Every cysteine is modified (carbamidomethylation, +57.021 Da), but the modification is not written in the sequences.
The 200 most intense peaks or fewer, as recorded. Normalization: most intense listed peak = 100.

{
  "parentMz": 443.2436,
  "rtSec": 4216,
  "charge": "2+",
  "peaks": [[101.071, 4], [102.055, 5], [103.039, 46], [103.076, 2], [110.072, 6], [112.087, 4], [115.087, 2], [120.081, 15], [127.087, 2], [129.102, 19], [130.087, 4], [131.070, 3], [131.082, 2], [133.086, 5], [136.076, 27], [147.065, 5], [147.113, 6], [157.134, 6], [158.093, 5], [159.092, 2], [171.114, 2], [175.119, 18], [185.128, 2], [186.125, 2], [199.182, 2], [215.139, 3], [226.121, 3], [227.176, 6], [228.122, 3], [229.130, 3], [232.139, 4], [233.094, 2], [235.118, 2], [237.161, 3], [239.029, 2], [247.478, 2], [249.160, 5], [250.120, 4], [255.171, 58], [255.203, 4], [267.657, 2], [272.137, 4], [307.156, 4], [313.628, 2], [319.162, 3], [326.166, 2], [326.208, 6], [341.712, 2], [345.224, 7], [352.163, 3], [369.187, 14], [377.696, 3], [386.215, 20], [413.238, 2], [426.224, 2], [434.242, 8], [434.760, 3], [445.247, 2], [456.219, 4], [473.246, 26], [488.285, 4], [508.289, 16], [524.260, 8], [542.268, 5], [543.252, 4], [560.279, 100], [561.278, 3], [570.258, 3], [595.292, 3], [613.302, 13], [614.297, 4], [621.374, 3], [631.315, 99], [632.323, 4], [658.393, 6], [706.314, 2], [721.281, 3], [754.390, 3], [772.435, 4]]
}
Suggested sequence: [Formyl]-ILASSPNR - favoured
Observed mass: 884.473 Da
Fragment ions: imm(R-NH3) 112.087 | internal LA-CO 157.134 | y1-NH3 158.093 | y1 175.119 | internal LA 185.128 | a2 227.176 | y4-H2O++ 228.122 | b2-H2O 237.161 | b2 255.171 | y2-NH3 272.137 | y6-H2O++ 307.156 | b3 326.208 | y3-NH3 369.187 | y3 386.215 | b4 413.238 | prec-H2O++ 434.242 | y4-NH3 456.219 | y4 473.246 | y5-H2O 542.268 | y5-NH3 543.252 | y5 560.279 | y5 13C 561.278 | y6-H2O 613.302 | y6 631.315 | y6 13C 632.323

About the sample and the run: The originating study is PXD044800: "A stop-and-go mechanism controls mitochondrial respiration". This sample is of Saccharomyces cerevisiae origin. Experimental condition: material: mitochondria. Protein cleavage by trypsin. Instrument: Orbitrap Exploris 480.